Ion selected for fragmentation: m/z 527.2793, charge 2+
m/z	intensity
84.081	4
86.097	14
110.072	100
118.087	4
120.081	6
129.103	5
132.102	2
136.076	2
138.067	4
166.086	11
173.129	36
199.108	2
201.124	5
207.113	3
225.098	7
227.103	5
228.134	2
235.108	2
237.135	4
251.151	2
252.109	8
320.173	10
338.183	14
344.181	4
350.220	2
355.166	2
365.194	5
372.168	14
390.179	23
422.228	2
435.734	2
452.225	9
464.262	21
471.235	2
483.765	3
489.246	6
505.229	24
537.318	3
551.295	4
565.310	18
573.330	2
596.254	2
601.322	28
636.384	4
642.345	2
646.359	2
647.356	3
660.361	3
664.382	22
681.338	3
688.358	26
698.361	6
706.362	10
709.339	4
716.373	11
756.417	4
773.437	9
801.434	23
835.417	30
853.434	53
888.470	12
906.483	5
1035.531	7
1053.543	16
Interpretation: SLHNLVHSF
ID confidence: 0.99
Not ruled out: none
Formula: C48H72N14O13
Calculated mass: 1052.5403 Da
Share of listed intensity explained: 76%
Cleavages seen: 8 of 8
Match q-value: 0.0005
Species: Homo sapiens
Stretches of unproven order: none
Matched peaks:
84.081	4	none
86.097	14	imm. L/I
110.072	100	imm. H
118.087	4	none
120.081	6	imm. F
129.103	5	none
132.102	2	none
136.076	2	none
138.067	4	none
166.086	11	y1
173.129	36	a2
199.108	2	none
201.124	5	b2
207.113	3	none
225.098	7	internal-HS
227.103	5	none
228.134	2	internal-NL
235.108	2	y2-18
237.135	4	internal-VH
251.151	2	internal-LH
252.109	8	internal-HN
320.173	10	b3-18
338.183	14	b3
344.181	4	none
350.220	2	internal-LVH
355.166	2	none
365.194	5	internal-LHN
372.168	14	y3-18
390.179	23	y3
422.228	2	none
435.734	2	b8-18^2+
452.225	9	b4
464.262	21	internal-HNLV
471.235	2	y4-18
483.765	3	y8^2+
489.246	6	y4
505.229	24	none
537.318	3	a5
551.295	4	none
565.310	18	b5
573.330	2	none
596.254	2	none
601.322	28	none
636.384	4	a6
642.345	2	none
646.359	2	none
647.356	3	b6-17
660.361	3	none
664.382	22	b6
681.338	3	none
688.358	26	none
698.361	6	y6-18
706.362	10	none
709.339	4	none
716.373	11	y6
756.417	4	none
773.437	9	a7
801.434	23	b7
835.417	30	y7-18
853.434	53	y7
888.470	12	b8
906.483	5	none
1035.531	7	none
1053.543	16	precursor

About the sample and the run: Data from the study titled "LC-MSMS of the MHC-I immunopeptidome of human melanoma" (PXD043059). The sample material stems from Homo sapiens. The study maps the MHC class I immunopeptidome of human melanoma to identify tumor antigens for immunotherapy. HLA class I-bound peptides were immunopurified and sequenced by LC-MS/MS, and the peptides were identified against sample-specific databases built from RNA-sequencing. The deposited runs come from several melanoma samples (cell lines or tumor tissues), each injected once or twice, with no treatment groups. The sample: extract: MHC class I immunoprecipitated peptides. Measurement was carried out with no protease digestion. What were the spectra measured on? orbitrap.